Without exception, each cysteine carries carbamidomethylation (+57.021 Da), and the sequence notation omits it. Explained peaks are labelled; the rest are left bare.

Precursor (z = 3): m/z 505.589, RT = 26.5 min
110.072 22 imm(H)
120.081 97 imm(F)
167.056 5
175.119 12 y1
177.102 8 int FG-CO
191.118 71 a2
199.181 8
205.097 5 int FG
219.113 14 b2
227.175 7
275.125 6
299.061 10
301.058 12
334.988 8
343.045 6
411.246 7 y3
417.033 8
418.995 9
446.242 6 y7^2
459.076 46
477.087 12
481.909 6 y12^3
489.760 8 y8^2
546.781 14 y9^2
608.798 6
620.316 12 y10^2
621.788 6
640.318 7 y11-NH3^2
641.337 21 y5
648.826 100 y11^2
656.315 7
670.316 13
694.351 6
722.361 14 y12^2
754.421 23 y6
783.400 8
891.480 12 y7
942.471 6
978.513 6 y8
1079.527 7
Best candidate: AFGFNSHLTEHVR
Conf.: 99%
Formula: C68H99N21O19 | Calculated monoisotopic mass: 1513.7426 Da | Bonds covered: 10 of 12

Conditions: Sample species: Homo sapiens. Conditions of this sample: strain: U2OS; material: cells; extract: SUMO-modified peptides enriched; method: Q Exactive HF, fractionated; fraction: fraction 5. Proteins were proteolysed with trypsin. These are HCD spectra.